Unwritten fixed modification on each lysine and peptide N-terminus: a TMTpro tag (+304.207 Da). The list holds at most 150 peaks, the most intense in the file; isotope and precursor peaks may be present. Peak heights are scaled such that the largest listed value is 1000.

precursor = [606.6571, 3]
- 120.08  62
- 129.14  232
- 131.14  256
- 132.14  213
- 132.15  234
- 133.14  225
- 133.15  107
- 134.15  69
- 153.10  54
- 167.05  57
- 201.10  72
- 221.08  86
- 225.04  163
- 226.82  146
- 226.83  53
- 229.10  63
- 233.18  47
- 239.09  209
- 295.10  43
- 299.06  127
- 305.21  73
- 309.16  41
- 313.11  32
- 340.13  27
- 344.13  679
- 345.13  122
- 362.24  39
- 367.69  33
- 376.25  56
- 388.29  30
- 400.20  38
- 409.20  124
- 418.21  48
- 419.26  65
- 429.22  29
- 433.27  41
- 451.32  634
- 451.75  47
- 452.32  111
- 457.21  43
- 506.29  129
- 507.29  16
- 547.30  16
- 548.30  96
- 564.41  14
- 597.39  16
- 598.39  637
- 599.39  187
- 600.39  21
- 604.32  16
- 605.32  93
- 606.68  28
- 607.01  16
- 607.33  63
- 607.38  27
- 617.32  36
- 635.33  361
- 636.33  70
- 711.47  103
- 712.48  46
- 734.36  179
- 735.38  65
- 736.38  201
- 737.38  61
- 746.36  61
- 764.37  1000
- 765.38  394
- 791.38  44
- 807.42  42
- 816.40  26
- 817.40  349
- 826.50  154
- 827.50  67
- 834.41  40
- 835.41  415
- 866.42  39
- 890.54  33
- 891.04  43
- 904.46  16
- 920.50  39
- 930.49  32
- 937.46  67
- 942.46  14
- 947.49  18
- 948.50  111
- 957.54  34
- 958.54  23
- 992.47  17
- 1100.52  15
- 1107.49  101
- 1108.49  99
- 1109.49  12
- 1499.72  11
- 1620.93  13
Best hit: GGSEEPMDLFK (prob. 99%)
Chemical formula: C68[13C]14H130N14[15N]4O25S | Calculated mass: 1816.9526 Da | Error: -1.7 ppm | Bond coverage: 10 of 10 | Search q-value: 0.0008 | Neutral mass: 1816.949 Da | Order not shown by the fragments: none
Explained peaks:
120.08,immonium F
129.14,reporter
131.14,reporter
132.14,reporter
132.15,reporter
133.14,reporter
133.15,reporter
134.15,reporter
201.10,int. PM-CO
229.10,int. PM
305.21,cleaved tag
344.13,int. PMD
345.13,int. PMD isotope
362.24,b1
419.26,b2
451.32,y1
452.32,y1 isotope
457.21,int. PMDL
506.29,b3
507.29,b3 isotope
598.39,y2
599.39,y2 isotope
600.39,y2 2nd isotope
607.33,a4
617.32,b4-H2O
635.33,b4
636.33,b4 isotope
711.47,y3
712.48,y3 isotope
736.38,a5
737.38,a5 isotope
746.36,b5-H2O
764.37,b5
765.38,b5 isotope
826.50,y4
827.50,y4 isotope
957.54,y5
958.54,y5 isotope
992.47,b7
1107.49,b8
1108.49,b8 isotope
1109.49,b8 2nd isotope

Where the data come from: The digest was prepared with trypsin. Which instrument? Orbitrap Fusion Lumos.